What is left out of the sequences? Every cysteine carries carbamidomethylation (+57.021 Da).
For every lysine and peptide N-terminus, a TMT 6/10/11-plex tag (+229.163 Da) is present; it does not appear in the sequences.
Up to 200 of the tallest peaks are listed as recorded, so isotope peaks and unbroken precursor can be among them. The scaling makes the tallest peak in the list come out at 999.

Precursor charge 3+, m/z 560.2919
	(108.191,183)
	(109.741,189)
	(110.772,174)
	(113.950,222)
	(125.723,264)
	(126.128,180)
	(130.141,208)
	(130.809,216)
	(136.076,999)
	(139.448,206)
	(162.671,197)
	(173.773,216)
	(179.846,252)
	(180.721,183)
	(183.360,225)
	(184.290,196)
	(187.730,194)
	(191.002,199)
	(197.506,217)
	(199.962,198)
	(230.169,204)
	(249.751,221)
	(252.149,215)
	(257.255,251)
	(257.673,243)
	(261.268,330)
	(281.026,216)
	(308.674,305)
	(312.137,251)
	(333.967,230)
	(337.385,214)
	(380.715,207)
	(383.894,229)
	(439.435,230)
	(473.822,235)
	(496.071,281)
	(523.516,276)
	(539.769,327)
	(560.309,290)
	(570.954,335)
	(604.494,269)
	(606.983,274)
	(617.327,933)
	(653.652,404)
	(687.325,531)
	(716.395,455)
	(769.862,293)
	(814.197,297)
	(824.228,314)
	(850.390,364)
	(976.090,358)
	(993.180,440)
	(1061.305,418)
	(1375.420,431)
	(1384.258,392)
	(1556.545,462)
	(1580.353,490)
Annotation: 687.325 (y4), 850.390 (y5), 617.327 (b4), 716.395 (b5), 136.076 (immonium Y), 230.169 (tag ion), 126.128 (reporter ion), 130.141 (reporter ion)
Suggested sequence: AMQGVLYYYWR
Chance of being right: 90%
Mods: only the fixed ones | Matched intensity: 23% | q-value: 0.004 | Protein: Glutathione S-transferase (MGAL_10B042875, A0A8B6BDZ8) | Species: Mytilus galloprovincialis | Neutral mass: 1677.854 Da

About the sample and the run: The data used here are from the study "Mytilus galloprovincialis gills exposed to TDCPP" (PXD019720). Organism of origin: Mytilus galloprovincialis. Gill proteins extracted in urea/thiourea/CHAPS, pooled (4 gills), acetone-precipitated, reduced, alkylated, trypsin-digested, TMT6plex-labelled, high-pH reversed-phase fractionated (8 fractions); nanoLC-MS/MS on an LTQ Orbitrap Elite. Sample details: run type: fraction series; material: gills; mixed conditions: control, solvent control (acetone) and TDCPP 10 µg/L at 7 and 28 days; extract: high pH reversed-phase peptide fraction; fraction: fraction 8. The protein sample was treated with trypsin for digestion. Spectrometer: LTQ Orbitrap Elite.